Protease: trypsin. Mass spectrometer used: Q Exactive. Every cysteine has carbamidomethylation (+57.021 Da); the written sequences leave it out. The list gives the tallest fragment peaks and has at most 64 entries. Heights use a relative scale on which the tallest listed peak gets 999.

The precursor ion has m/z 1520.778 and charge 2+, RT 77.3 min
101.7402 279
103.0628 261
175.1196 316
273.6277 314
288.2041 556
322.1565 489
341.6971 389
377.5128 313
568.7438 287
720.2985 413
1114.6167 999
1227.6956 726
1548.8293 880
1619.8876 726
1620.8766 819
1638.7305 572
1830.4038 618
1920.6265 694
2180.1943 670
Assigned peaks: 175.12 -> y1; 288.20 -> y2; 1114.62 -> y10; 1227.70 -> y11; 1548.83 -> y14; 1619.89 -> y15; 322.16 -> a2
Putative peptide: WYVSASDNLTGAGVAGTYIGTNLQALELR
ID confidence: 60%